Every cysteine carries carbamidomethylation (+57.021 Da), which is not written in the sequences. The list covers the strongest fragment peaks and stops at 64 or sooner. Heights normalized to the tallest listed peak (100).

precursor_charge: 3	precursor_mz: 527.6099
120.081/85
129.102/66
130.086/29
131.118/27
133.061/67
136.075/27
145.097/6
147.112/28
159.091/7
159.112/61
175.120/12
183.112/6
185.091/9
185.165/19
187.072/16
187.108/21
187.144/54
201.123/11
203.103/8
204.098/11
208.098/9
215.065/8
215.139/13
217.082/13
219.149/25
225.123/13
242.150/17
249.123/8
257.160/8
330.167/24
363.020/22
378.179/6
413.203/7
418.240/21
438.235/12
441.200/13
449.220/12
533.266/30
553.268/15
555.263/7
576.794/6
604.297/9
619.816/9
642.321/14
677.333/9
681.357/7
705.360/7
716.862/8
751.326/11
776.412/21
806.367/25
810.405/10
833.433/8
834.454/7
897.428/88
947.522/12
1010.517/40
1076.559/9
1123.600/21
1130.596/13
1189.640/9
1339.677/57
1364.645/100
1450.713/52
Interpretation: IQTDLISEKDYQK [99%]
Precursor mass error: -0.9 ppm
Precursor neutral mass: 1579.808 Da
What each peak is:
129.102  y1-H2O
130.086  y1-NH3
136.075  imm. Y
147.112  y1
225.123  b2-NH3
242.150  b2
257.160  y2-H2O
330.167  internal TDL
438.235  y3
441.200  b4-NH3
449.220  y7^2+
553.268  y4
619.816  y10^2+
681.357  y5
810.405  y6
897.428  y7
1010.517  y8
1123.600  y9
1339.677  y11
1450.713  y12-NH3

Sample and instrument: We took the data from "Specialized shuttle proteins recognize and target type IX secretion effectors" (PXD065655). The sample under study is from Flavobacterium johnsoniae. The protein sample was treated with trypsin for digestion. Acquired on Q Exactive Plus. Note that fragments of known charge are reported as if singly charged.